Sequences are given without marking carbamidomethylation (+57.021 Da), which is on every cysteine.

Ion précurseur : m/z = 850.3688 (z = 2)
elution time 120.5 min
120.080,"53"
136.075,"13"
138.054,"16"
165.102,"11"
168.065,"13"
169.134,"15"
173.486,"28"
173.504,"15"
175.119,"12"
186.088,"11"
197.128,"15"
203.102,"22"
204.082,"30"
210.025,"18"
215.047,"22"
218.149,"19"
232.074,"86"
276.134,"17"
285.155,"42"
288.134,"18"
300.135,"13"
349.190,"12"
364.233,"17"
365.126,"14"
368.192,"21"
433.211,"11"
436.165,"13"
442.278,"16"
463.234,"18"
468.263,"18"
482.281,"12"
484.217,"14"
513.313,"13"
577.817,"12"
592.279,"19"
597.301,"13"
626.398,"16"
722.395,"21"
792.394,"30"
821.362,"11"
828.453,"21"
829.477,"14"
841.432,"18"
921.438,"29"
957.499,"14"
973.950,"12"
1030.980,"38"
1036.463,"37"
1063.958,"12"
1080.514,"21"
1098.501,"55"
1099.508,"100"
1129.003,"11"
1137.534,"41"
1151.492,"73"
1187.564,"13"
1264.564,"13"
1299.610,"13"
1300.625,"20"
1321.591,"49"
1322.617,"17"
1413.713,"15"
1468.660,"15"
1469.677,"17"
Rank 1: ACFGLDDESLENMAK - very strong, 99%
Calculated mass: 1698.7229 Da
Error: +0.1 ppm
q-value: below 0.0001
From protein: Interferon-gamma-inducible GTPase 10 (Gm12250, Q0GUM3)
Protein's organism: Mus musculus
Order not fixed by the main ion series: A1-C2, S9-L10, A14-K15
Peak identities:
- F immonium, 120.080
- a2, 204.082
- y2, 218.149
- b2, 232.074
- y3, 349.190
- int(CFG), 365.126
- int(FGLD), 433.211
- b4, 436.165
- y4, 463.234
- y5, 592.279
- y7, 792.394
- y8, 921.438
- y9, 1036.463
- y10, 1151.492
- y11, 1264.564
- y12, 1321.591
- y13, 1468.660

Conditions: Sample: Mus musculus. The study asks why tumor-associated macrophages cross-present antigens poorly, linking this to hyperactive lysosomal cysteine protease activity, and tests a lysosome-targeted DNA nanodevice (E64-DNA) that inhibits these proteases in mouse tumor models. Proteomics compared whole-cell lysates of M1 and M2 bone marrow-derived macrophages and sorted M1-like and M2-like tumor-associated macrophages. Protease used: trypsin. MS2 spectra: HCD, acquired on Orbitrap Fusion Lumos.